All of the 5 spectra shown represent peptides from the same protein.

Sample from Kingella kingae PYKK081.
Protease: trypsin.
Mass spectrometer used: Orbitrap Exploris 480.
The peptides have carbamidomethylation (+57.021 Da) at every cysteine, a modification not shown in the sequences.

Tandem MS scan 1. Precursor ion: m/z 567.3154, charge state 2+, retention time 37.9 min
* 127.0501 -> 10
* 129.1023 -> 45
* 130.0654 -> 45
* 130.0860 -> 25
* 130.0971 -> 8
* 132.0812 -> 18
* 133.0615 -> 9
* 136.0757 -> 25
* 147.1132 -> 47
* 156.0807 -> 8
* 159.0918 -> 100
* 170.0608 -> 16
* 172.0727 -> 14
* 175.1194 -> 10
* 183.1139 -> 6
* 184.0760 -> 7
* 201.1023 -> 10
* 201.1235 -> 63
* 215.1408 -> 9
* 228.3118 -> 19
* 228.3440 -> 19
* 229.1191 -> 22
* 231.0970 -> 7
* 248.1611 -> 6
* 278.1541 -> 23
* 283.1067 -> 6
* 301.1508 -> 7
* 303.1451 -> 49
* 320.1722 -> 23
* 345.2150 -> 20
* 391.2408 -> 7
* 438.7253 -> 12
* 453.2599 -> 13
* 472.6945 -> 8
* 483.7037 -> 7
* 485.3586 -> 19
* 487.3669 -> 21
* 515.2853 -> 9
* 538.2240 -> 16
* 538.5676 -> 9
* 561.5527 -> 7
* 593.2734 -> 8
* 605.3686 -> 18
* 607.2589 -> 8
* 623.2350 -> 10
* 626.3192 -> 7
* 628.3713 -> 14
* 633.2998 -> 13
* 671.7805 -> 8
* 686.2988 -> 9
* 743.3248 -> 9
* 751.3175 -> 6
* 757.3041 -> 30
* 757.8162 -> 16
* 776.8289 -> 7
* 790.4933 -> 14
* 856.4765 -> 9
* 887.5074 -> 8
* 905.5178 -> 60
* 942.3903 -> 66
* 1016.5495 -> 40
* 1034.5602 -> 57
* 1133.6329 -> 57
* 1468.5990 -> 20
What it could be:
* VEDGKTLIMK 0.99
Marked peaks: 129.10 is y1-H2O | 130.09 is y1-NH3 | 147.11 is y1 | 201.12 is a2 | 229.12 is b2 | 278.15 is y2 | 301.15 is int(DGK) | 391.24 is y3 | 453.26 is y8(2+) | 605.37 is y5 | 790.49 is y7 | 856.48 is b8 | 887.51 is y8-H2O | 905.52 is y8 | 1016.55 is y9-H2O | 1034.56 is y9 | 1133.63 is p

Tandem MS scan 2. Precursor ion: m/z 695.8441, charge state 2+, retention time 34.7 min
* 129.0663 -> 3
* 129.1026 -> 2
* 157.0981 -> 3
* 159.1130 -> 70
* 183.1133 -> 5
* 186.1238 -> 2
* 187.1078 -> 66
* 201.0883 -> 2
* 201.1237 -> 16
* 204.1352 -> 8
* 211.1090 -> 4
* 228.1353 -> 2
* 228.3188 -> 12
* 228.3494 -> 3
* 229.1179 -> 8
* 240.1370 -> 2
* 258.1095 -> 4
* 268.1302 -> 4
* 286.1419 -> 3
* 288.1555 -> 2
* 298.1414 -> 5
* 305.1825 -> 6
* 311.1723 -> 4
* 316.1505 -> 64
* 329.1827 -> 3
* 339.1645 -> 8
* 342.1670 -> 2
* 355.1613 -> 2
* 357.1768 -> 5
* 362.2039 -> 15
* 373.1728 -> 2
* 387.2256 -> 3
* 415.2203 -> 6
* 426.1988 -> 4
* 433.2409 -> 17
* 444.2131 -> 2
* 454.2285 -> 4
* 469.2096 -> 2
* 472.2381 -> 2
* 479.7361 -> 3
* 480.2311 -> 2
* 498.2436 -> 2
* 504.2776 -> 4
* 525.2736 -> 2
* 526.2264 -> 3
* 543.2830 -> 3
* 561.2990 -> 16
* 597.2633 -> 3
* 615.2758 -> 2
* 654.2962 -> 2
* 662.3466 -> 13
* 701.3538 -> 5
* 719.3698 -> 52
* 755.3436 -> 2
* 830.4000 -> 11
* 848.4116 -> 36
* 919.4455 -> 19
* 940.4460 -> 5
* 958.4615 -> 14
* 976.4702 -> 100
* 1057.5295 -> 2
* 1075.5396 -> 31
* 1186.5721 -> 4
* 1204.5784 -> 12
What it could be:
* SVEVGAEGTGAAGTGK 0.99
Marked peaks: 129.07 is int(GA) | 129.10 is y1-H2O | 157.10 is int(VG) | 159.11 is a2 | 186.12 is y2-H2O | 187.11 is b2 | 201.09 is int(AE) | 201.12 is int(VE-CO) | 204.14 is y2 | 211.11 is int(VE-H2O) | 228.14 is int(VGA) | 229.12 is int(VE) | 258.11 is int(GAE) | 268.13 is int(EVG-H2O) | 286.14 is int(EVG) | 288.16 is a3 | 298.14 is b3-H2O | 305.18 is y3 | 316.15 is b3 | 357.18 is int(EVGA) | 362.20 is y4 | 387.23 is a4 | 415.22 is b4 | 433.24 is y5 | 454.23 is b5-H2O | 472.24 is b5 | 479.74 is y12-H2O(2+) | 504.28 is y6 | 543.28 is b6 | 561.30 is y7 | 662.35 is y8 | 701.35 is y9-H2O | 719.37 is y9 | 848.41 is y10 | 919.45 is y11 | 940.45 is b11-H2O | 976.47 is y12 | 1057.53 is y13-H2O | 1075.54 is y13 | 1186.57 is y14-H2O | 1204.58 is y14

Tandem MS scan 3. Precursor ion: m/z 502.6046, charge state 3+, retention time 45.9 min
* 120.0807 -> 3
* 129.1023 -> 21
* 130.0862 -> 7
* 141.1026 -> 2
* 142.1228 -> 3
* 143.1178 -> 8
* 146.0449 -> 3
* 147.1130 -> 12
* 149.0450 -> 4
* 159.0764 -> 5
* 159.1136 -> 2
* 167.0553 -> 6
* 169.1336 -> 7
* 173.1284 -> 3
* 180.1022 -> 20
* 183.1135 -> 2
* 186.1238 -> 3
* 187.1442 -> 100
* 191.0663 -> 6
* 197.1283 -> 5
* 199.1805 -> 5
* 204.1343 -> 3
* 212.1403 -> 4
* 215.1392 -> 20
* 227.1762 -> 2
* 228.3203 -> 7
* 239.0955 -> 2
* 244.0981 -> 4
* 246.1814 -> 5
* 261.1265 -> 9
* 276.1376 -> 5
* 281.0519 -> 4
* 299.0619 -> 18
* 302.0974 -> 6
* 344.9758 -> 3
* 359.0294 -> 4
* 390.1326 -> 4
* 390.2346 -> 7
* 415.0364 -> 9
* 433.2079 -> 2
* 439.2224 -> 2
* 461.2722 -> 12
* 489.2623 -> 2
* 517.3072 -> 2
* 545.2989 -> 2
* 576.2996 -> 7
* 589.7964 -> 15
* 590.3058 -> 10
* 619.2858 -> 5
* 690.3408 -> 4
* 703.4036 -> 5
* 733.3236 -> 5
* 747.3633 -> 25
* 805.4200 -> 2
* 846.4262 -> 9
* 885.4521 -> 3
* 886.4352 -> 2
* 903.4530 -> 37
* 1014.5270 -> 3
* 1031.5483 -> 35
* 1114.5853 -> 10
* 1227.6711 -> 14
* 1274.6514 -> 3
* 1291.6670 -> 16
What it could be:
* TLIM[Oxidation]KGVGNDAGSVK 0.99
Marked peaks: 129.10 is y1-H2O | 130.09 is y1-NH3 | 147.11 is y1 | 186.12 is int(KG) | 187.14 is a2 | 197.13 is b2-H2O | 199.18 is int(LI-CO) | 215.14 is b2 | 227.18 is int(LI) | 246.18 is y2 | 261.13 is int(IM[Oxidation]) | 276.14 is int(M[Oxidation]K) | 390.23 is y4 | 461.27 is y5 | 576.30 is y6 | 589.80 is y12(2+) | 690.34 is y7 | 747.36 is y8 | 846.43 is y9 | 886.44 is y10-NH3 | 903.45 is y10 | 1014.53 is y11-NH3 | 1031.55 is y11 | 1114.59 is y12-CH4SO | 1227.67 is y13-CH4SO | 1274.65 is y13-NH3 | 1291.67 is y13

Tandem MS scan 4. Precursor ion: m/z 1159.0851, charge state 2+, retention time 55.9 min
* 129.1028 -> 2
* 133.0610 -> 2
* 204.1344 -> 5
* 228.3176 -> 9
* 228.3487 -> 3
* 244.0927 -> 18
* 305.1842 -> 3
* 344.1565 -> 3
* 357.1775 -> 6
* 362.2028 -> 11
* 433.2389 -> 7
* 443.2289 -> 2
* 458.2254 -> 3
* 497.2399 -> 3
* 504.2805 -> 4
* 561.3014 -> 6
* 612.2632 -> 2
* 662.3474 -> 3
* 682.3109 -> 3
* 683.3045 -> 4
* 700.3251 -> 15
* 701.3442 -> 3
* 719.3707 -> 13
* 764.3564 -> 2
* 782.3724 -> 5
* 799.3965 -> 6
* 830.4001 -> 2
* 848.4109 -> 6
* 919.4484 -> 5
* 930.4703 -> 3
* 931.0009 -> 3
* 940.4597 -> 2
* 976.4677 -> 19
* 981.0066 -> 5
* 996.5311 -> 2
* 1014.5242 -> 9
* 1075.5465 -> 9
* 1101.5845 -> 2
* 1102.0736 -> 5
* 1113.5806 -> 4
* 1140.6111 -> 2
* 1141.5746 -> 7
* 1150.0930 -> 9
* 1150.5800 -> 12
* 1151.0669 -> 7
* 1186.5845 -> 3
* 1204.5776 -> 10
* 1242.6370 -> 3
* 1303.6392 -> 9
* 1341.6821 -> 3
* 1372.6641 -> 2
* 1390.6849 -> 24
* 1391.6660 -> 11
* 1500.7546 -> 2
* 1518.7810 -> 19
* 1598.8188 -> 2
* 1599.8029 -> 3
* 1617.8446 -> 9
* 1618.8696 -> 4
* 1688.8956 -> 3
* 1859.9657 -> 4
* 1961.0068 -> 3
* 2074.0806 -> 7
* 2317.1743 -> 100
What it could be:
* DQITGNAVKSVEVGAEGTGAAGTGK 0.99
Marked peaks: 129.10 is y1-H2O | 204.13 is y2 | 244.09 is b2 | 305.18 is y3 | 344.16 is int(TGNA) | 357.18 is b3 | 362.20 is y4 | 433.24 is y5 | 458.23 is b4 | 497.24 is b5-H2O | 504.28 is y6 | 561.30 is y7 | 612.26 is b6-NH3 | 662.35 is y8 | 682.31 is b7-H2O | 683.30 is b7-NH3 | 700.33 is b7 | 701.34 is y9-H2O | 719.37 is y9 | 782.37 is b8-NH3 | 799.40 is b8 | 830.40 is y10-H2O | 848.41 is y10 | 919.45 is y11 | 930.47 is y21(2+) | 976.47 is y12 | 981.01 is y22(2+) | 1014.52 is b10 | 1075.55 is y13 | 1101.58 is y24(2+) | 1113.58 is b11 | 1150.09 is p-H2O(2+) | 1150.58 is p-NH3(2+) | 1186.58 is y14-H2O | 1204.58 is y14 | 1242.64 is b12 | 1303.64 is y15 | 1341.68 is b13 | 1372.66 is y16-H2O | 1390.68 is y16 | 1500.75 is y17-H2O | 1518.78 is y17 | 1598.82 is b16 | 1617.84 is y18 | 1688.90 is y19 | 1859.97 is y21 | 1961.01 is y22 | 2074.08 is y23 | 2317.17 is p

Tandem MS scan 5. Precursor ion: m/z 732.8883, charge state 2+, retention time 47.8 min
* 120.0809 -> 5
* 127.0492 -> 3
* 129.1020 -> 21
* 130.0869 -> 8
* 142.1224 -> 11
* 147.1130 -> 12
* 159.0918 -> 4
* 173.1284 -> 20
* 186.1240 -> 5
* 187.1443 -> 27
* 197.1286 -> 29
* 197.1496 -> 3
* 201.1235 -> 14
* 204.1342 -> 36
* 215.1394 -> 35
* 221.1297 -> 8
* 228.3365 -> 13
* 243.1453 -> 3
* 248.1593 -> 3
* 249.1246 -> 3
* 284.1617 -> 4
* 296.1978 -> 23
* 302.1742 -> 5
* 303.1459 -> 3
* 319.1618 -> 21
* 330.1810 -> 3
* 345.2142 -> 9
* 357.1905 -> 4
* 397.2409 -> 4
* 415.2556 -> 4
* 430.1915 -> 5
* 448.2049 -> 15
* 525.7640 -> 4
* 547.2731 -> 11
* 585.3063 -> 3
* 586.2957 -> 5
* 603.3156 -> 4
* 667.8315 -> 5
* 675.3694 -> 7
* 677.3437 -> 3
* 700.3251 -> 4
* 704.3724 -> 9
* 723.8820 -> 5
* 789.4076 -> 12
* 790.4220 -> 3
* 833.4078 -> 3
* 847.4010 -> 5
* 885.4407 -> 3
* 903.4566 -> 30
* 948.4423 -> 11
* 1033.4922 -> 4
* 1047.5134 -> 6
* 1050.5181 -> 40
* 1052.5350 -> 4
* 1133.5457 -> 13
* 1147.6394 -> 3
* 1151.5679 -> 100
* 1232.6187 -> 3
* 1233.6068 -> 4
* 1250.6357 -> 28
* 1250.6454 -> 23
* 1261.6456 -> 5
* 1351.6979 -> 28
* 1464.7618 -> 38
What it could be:
* ITVTFNNKVEDGK 0.99
Marked peaks: 120.08 is immonium F | 129.10 is y1-H2O | 130.09 is y1-NH3 | 147.11 is y1 | 173.13 is int(TV-CO) | 186.12 is y2-H2O | 187.14 is a2 | 197.13 is b2-H2O | 201.12 is int(TV) | 204.13 is y2 | 215.14 is b2 | 221.13 is int(TF-CO) | 243.15 is int(NK) | 249.12 is int(TF) | 284.16 is int(TVT-H2O) | 296.20 is b3-H2O | 302.17 is int(TVT) | 319.16 is y3 | 357.19 is int(NNK) | 397.24 is b4-H2O | 415.26 is b4 | 430.19 is y4-H2O | 448.20 is y4 | 525.76 is y9(2+) | 547.27 is y5 | 667.83 is y12-NH3(2+) | 675.37 is y6 | 723.88 is p-H2O(2+) | 789.41 is y7 | 790.42 is b7 | 885.44 is y8-H2O | 903.46 is y8 | 1033.49 is y9-NH3 | 1050.52 is y9 | 1133.55 is y10-H2O | 1151.57 is y10 | 1232.62 is y11-H2O | 1233.61 is y11-NH3 | 1250.64 is y11 | 1261.65 is b11 | 1351.70 is y12

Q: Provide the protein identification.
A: PilA1 (pilA1, B6SE73).

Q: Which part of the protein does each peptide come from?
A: DQITGNAVKSVEVGAEGTGAAGTGK (77-101), SVEVGAEGTGAAGTGK (86-101), ITVTFNNKVEDGK (102-114), VEDGKTLIMK (110-119), TLIMKGVGNDAGSVK (115-129).

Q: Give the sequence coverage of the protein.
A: 53/156 residues (34%).